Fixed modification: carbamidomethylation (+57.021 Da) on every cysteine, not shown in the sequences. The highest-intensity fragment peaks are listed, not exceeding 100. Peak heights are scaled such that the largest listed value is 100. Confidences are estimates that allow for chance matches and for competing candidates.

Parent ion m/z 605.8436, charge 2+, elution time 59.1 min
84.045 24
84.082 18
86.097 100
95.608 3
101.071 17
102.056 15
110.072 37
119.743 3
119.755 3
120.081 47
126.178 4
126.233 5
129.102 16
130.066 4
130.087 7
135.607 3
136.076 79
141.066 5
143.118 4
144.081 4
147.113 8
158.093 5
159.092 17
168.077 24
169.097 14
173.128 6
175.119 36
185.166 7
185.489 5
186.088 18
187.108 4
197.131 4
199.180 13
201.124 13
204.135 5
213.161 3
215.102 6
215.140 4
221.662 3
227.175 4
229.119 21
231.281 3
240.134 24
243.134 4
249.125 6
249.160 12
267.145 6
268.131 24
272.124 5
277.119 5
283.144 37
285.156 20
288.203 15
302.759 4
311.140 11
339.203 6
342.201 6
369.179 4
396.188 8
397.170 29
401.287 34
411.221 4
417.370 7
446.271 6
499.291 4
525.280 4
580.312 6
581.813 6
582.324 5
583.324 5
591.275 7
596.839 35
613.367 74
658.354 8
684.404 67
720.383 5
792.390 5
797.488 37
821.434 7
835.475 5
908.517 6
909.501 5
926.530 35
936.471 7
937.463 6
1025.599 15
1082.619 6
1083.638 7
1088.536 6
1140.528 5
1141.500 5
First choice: QGVELAPDLLR
Assignment confidence: 99%
Mods: none | Elemental formula: C53H91N15O17 | Calculated mass: 1209.6717 Da | Precursor error: +0.8 ppm | Explained intensity: 59% | Cleavages seen: 9 of 10 | Measured neutral mass: 1209.673 Da | Order not fixed by the main ion series: P7-D8
Peak identities:
175.119 → y1
288.203 → y2
401.287 → y3
613.367 → y5
684.404 → y6
797.488 → y7
926.530 → y8
1025.599 → y9
1082.619 → y10
186.088 → b2
285.156 → b3
499.291 → y4-NH3
908.517 → y8-H2O
909.501 → y8-NH3
168.077 → b2-H2O
267.145 → b3-H2O
268.131 → b3-NH3
396.188 → b4-H2O
397.170 → b4-NH3
580.312 → b6-H2O
792.390 → b8-H2O
101.071 → a1
158.093 → a2
596.839 → precursor-H2O²⁺
169.097 → internal AP
199.180 → internal LL-CO
201.124 → internal VE-CO
215.140 → internal EL-CO
227.175 → internal LL
229.119 → internal VE
243.134 → internal EL
342.201 → internal VEL
411.221 → internal ELAP
84.045 → Imm-E-H2O
86.097 → Imm-L/I
102.056 → Imm-E

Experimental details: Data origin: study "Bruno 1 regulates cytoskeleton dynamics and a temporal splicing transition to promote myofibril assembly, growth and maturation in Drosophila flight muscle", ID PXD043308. Source organism: Drosophila melanogaster. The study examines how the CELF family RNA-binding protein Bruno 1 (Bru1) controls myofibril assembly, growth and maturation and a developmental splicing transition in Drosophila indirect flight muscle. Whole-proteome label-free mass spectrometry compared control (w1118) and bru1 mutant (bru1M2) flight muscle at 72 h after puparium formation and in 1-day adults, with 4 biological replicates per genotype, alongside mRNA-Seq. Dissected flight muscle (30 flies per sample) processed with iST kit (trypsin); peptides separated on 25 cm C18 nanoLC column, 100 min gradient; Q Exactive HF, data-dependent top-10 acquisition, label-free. Recorded for this sample: material: flight muscle. Protein digestion was performed with trypsin. MS2 spectra: HCD, acquired on Q Exactive HF.